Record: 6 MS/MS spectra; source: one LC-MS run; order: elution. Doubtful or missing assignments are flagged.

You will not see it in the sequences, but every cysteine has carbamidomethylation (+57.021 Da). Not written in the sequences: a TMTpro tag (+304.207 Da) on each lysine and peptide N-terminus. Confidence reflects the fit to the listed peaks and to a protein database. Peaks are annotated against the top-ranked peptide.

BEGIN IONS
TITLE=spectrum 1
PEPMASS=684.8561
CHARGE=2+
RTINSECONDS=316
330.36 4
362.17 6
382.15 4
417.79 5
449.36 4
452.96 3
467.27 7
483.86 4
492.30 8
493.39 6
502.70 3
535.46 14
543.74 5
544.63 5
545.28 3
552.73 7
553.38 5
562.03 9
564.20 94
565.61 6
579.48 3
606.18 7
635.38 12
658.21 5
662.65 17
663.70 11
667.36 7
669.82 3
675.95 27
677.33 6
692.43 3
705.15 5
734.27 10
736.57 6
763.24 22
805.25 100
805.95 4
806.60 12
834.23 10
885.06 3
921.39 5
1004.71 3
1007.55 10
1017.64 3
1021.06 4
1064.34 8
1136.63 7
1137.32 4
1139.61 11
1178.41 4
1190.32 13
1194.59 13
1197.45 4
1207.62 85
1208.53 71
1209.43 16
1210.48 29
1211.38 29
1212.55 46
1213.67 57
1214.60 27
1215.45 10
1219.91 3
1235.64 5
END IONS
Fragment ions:
mz,ion
535.46,y5
606.18,y6 +A
677.33,y7 +A
734.27,y8 +G
805.25,y9 +A
1007.55,y11 +SD
362.17,b1 +G
449.36,b2 +S
564.20,b3 +D
635.38,b4 +A
692.43,b5 +G
763.24,b6 +A
834.23,b7 +A
921.39,b8 +S
1194.59,b11 +TTA
675.95,prec-H2O 2+
Best candidate: GSDAGAASTTAR
Estimated confidence: 0.99
Molecular formula: C48[13C]7H94N16[15N]2O22; Protein's organism: Mus musculus

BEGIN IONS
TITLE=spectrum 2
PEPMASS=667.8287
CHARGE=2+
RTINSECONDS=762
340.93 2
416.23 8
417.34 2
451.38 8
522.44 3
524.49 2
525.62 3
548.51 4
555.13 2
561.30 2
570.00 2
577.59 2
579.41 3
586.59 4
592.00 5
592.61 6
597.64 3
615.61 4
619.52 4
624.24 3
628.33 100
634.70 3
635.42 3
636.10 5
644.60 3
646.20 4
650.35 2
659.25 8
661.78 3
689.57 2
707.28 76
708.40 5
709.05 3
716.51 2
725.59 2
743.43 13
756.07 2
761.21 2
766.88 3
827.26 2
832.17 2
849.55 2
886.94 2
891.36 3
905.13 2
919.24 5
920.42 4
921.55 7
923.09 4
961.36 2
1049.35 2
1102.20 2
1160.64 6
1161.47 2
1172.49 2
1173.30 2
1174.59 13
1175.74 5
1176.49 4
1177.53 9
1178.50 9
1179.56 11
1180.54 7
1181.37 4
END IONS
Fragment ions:
mz,ion
416.23,y3 +QIR
628.33,y5 +PD
743.43,y6 +D
707.28,b4
919.24,b6 +PD
1160.64,b8 +QI
417.34,y3 isotope
708.40,b4 isotope
1161.47,b8 isotope
Best candidate: GS(fo)DDPDQIR
Estimated confidence: 0.85
Molecular formula: C48[13C]7H88N14[15N]2O22; Protein's organism: Mus musculus

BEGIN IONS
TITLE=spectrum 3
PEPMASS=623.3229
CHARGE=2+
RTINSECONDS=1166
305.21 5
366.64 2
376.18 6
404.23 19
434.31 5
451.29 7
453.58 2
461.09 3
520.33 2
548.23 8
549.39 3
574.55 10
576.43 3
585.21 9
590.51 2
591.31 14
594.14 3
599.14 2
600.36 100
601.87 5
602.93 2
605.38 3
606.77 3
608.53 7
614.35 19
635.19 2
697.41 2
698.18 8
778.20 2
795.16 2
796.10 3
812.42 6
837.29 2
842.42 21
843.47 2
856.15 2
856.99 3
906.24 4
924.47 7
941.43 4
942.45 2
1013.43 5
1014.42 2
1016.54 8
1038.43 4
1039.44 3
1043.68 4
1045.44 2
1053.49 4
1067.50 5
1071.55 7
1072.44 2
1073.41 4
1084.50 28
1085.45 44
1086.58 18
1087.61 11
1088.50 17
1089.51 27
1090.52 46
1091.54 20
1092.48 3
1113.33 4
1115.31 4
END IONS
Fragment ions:
mz,ion
698.18,y6
842.42,y8 +GS
404.23,b1 +V
548.23,b3 +GS
837.29,b6 +SS(fo)S
924.47,b7 +S
1071.55,b8 +F
305.21,y2-NH3
594.14,y5-NH3
1053.49,b8-H2O
376.18,a1
520.33,a3
614.35,prec-H2O 2+
549.39,b3 isotope
843.47,y8 isotope
1072.44,b8 isotope
Best candidate: VGSSS(fo)SSFR
Estimated confidence: 0.40
Alternative assignments: VGSSSS(fo)SFR (0.40); VGSSSSS(fo)FR (0.05)
The fragments leave the site open.
Protein's organism: Mus musculus

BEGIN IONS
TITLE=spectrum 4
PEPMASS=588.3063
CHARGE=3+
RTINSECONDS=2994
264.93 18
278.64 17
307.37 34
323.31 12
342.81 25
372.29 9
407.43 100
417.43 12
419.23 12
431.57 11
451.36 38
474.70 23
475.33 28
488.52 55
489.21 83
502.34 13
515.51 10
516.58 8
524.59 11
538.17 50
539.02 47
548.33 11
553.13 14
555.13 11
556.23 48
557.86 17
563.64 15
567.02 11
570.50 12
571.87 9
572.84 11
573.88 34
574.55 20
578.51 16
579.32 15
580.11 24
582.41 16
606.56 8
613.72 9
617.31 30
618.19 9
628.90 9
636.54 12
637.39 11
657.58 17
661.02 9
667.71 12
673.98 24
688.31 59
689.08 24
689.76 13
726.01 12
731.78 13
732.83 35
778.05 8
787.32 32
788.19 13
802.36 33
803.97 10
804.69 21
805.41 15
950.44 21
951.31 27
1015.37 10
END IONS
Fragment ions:
mz,ion
617.31,y5
688.31,y6 +A
787.32,y7 +V
950.44,y8 +Y
419.23,b2 +GG
556.23,b3 +H
278.64,b3 2+
307.37,b4 2+ +G
342.81,b5 2+ +A
407.43,b6 2+ +E
489.21,b7 2+ +Y
538.17,b8 2+ +V
573.88,b9 2+ +A
673.98,b11 2+ +EA
582.41,prec-H2O 3+
618.19,y5 isotope
788.19,y7 isotope
Best candidate: GGHGAEYVAEALER
Estimated confidence: 0.99
Molecular formula: C70[13C]7H120N20[15N]2O25; Protein's organism: Mus musculus

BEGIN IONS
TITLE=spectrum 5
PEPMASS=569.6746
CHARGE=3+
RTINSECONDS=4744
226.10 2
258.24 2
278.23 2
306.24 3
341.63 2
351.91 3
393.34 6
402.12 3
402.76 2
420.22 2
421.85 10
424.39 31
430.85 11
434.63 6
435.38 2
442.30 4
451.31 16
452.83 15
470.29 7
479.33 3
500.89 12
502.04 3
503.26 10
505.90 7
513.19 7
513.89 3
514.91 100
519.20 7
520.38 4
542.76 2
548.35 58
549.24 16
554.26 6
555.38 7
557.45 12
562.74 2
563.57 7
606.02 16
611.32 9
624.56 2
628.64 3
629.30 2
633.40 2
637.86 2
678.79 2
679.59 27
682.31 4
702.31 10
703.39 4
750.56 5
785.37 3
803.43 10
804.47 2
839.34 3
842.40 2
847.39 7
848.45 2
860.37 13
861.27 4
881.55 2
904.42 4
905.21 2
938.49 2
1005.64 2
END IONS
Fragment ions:
mz,ion
451.31,y1 +K
679.59,y3 +LS(fo)
750.56,y4 +A
847.39,y5 +P
424.39,y5 2+
904.42,y6 +G
452.83,y6 2+
1005.64,y7 +T
503.26,y7 2+
633.40,y9 2+ +LF
442.30,b1 +H
555.38,b2 +L
702.31,b3 +F
803.43,b4 +T
860.37,b5 +G
430.85,b5 2+
479.33,b6 2+ +P
514.91,b7 2+ +A
548.35,y2-H2O
785.37,b4-H2O
842.40,b5-H2O
421.85,b5-H2O 2+
549.24,y2-H2O isotope
703.39,b3 isotope
804.47,b4 isotope
848.45,y5 isotope
861.27,b5 isotope
Best candidate: HLFTGPALS(fo)K
Estimated confidence: 0.85
Molecular formula: C67[13C]14H129N15[15N]4O20; Protein's organism: Mus musculus

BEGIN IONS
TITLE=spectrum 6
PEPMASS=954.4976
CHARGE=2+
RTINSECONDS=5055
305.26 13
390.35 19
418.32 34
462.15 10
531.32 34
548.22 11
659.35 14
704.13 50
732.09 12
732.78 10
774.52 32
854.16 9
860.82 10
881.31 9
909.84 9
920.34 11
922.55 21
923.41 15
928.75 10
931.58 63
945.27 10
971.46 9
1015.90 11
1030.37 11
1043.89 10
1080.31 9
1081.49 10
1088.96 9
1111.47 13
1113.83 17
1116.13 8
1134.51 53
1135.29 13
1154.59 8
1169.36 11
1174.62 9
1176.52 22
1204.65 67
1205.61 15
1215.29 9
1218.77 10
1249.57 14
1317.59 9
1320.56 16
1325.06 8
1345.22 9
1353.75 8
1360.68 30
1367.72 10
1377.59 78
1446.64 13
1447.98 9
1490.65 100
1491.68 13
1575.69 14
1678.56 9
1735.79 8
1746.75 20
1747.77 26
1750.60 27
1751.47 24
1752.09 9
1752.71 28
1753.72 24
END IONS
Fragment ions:
mz,ion
462.15,y4
704.13,y6 +LE
1134.51,y10
1249.57,y11 +D
1320.56,y12 +A
1377.59,y13 +G
1490.65,y14 +L
418.32,b1 +I
531.32,b2 +L
659.35,b4 +GA
774.52,b5 +D
1204.65,b9
1317.59,b10 +L
1446.64,b11 +E
1575.69,b12 +E
390.35,a1
945.27,prec-H2O 2+
1205.61,b9 isotope
1491.68,y14 isotope
Best candidate: ILGADTS(fo)VDLEETGR
Estimated confidence: 0.50
Alternative assignments: ILGADT(fo)SVDLEETGR (0.35)
The fragments leave the site open.
Protein's organism: Mus musculus

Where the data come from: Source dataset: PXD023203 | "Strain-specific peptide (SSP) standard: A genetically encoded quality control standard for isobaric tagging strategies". The sample derives from Mus musculus. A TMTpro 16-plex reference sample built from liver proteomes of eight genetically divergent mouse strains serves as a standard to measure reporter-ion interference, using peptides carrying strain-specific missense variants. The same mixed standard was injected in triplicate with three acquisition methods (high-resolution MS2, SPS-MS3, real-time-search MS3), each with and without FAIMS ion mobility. Experimental condition: material: liver; mixed channels: liver from 8 mouse strains (129S1/SvImJ, A/J, C57BL/6J, CAST/EiJ, NOD/ShiLtJ, NZO/HlLtJ, PWK/PhJ, WSB/EiJ). Proteolytic enzyme: trypsin. Acquired on Orbitrap Eclipse with CID. MS2 resolution: low (0.5 m/z tolerance).